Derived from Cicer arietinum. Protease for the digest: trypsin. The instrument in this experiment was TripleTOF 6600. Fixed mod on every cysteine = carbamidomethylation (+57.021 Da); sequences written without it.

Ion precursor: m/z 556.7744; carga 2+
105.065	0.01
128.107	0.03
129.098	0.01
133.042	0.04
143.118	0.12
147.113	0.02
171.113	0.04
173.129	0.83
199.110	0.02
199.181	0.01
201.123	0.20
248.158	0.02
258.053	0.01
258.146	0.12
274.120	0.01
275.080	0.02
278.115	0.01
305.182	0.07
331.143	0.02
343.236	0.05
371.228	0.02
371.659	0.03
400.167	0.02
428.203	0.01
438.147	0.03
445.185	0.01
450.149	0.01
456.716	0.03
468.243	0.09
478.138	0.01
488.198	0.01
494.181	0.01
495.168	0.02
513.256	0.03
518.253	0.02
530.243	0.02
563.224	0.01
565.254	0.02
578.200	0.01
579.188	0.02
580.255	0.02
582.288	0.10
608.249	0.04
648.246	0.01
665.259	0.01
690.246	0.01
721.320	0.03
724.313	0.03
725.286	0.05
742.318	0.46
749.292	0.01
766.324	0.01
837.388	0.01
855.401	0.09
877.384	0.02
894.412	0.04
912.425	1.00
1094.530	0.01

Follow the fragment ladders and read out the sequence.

Neutral mass 1111.534 Da (precursor m/z 556.7744, 2+).

y series (read from the C-terminus; start 19.018, water plus a proton):
y1 147.113: +128.095 = K
y2 248.158: +101.045 = T
y3 305.182: +57.024 = G
y4 468.243: +163.061 = Y
y5 582.288: +114.045 = N
y6 742.318: +160.030 = C(+57.02)
y7 855.401: +113.083 = L/I
y8 912.425: +57.024 = G
Beyond the last y ion, up to the whole peptide (MH+): 200.12 = tentatively L/I + S, or T + V, order unknown

In the b series, reading runs from the N-terminus and begins at a proton (1.007):
b2 201.123: +200.116 = tentatively L/I + S, or T + V, order unknown
b3 258.146: +57.023 = G
b4 371.228: +113.082 = L/I

These singly charged ions give only part of the sequence: {200.116}GLCNYGTK. L = Leu or Ile.

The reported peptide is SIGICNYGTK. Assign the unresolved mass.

The gap of 200.116 is SI, calculated 200.116.
The peptide's calculated mass is 1111.533 Da.

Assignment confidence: 0.99
Peak assignments:
mz,ion
912.425,y8
173.129,a2
742.318,y6
201.123,b2
258.146,b3
143.118,int IG-CO
582.288,y5
468.243,y4
855.401,y7
305.182,y3
725.286,y6-NH3
343.236,a4
894.412,y8-H2O
171.113,int IG
133.042,C(cam) immonium
724.313,y6-H2O
456.716,y8++
513.256,y9++
371.659,y6++
275.080,int CN
371.228,b4
565.254,y5-NH3
248.158,y2
331.143,int GIC
147.113,y1
495.168,int CNYG
428.203,y7++
445.185,int GICN
837.388,y7-H2O
274.120,int IC
278.115,int NY